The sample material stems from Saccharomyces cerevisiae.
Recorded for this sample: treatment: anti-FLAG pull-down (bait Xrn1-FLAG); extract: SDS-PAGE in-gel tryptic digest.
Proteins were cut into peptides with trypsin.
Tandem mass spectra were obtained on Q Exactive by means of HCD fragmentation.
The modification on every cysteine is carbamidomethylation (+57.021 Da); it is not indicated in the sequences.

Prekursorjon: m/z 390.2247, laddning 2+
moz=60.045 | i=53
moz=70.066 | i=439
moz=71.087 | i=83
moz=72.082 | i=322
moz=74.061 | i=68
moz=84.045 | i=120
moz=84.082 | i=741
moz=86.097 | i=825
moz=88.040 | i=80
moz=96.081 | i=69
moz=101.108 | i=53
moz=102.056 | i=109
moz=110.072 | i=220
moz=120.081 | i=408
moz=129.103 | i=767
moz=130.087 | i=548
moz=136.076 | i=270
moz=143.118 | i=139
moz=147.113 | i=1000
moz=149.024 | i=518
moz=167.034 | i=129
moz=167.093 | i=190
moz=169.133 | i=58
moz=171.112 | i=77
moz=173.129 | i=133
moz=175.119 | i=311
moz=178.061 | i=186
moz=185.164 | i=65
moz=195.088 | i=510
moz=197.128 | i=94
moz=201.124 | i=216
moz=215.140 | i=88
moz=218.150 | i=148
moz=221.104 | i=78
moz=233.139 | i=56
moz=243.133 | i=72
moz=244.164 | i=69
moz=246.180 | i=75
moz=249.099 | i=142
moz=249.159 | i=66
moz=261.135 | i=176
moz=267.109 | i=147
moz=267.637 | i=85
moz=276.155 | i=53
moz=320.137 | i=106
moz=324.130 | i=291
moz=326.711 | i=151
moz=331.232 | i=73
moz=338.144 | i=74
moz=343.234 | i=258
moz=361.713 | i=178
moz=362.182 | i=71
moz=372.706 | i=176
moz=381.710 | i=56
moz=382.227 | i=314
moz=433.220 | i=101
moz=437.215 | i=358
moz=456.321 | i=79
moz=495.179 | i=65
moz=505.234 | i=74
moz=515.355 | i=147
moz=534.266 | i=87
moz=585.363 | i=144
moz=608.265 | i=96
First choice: GHELPVK (confidence 98%)
Modifications: none
Formula: C35H58N10O10
Calculated monoisotopic mass: 778.4337 Da
Matched intensity: 62%
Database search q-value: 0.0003
Neutral mass: 778.435 Da
Stretches of unproven order: none
Interpreted peaks: 147.113 y1; 86.097 immonium L/I; 129.103 y1-H2O; 84.082 immonium K-NH3; 130.087 y1-NH3; 195.088 b2; 70.066 immonium P; 437.215 b4; 72.082 immonium V; 324.130 b3; 343.234 y3; 110.072 immonium H; 167.093 a2; 361.713 y6^2+; 267.109 internal HE; 585.363 y5; 249.099 internal HE-H2O; 84.045 immonium E-H2O; 102.056 immonium E; 197.128 internal PV; 215.140 internal EL-CO; 534.266 b5; 267.637 b5^2+; 456.321 y4; 246.180 y2; 243.133 internal EL; 169.133 internal PV-CO; 381.710 precursor-NH3^2+; 101.108 immonium K